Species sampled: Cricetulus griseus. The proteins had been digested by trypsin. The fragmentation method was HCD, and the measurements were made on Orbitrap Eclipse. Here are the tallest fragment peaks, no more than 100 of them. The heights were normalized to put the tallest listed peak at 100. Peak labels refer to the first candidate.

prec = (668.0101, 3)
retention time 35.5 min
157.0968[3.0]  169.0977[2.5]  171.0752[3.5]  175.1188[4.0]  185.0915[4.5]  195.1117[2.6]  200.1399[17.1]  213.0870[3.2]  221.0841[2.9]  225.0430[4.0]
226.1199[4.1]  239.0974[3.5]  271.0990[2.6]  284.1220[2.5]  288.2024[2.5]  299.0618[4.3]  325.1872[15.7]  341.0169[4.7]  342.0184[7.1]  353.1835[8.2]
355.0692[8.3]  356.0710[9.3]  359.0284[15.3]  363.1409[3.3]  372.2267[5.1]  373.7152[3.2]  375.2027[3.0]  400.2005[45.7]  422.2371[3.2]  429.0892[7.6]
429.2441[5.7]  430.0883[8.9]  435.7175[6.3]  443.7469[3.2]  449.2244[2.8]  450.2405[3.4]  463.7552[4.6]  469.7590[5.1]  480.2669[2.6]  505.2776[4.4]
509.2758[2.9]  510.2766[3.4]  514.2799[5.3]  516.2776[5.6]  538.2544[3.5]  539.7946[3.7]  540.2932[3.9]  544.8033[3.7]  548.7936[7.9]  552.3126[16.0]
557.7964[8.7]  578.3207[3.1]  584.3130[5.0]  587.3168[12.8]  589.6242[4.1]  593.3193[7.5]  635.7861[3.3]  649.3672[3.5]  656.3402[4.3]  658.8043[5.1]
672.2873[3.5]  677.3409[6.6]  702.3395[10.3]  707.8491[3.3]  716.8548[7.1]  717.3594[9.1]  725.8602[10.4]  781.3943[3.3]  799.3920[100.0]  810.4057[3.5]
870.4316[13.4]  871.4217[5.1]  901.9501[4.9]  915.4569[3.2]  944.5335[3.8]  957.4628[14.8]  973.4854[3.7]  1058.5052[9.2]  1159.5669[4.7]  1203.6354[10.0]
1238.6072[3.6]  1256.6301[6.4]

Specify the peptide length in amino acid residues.
21 residues.

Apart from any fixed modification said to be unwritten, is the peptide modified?
No reportable modification.

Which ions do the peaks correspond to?
internal-PS-CO 157.0968 | internal-PA 169.0977 | internal-PS 185.0915 | internal-PP 195.1117 | b2 200.1399 | internal-PD 213.0870 | internal-PQ 226.1199 | internal-APD 284.1220 | b7++ 325.1872 | internal-PSPA 353.1835 | y3 372.2267 | b8++ 373.7152 | y8++ 400.2005 | b9++ 422.2371 | y4 429.2441 | y9++ 435.7175 | b10-H2O++ 463.7552 | b11-H2O++ 514.2799 | y5 516.2776 | b6 552.3126 | b12-H2O++ 557.7964 | y6 587.3168 | b13-H2O++ 593.3193 | b7 649.3672 | y14++ 677.3409 | y7 702.3395 | y15-H2O++ 716.8548 | y15-NH3++ 717.3594 | y15++ 725.8602 | y8-H2O 781.3943 | y8 799.3920 | y9 870.4316 | y19++ 901.9501 | b10 944.5335 | y10 957.4628 | y11 1058.5052 | y12 1159.5669 | b13 1203.6354 | y13-H2O 1238.6072 | y13 1256.6301

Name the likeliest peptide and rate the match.
AKPSPAPPPTTSAPDASGPQK
Confidence: 99%

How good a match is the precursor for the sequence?
The calculated m/z equals 668.0128; accordingly, the error equals -4.1 ppm.

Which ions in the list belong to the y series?
y3, y4, y5, y6, y7, y8, y9, y10, y11, y12, y13, y14, y15 and y19.

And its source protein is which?
Peroxisomal biogenesis factor 19 (PEX19, Q60415), residues 32 to 52.

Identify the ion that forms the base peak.
That's y8 at m/z 799.3920, in other words the last 8 residues (PDASGPQK), charge 1+.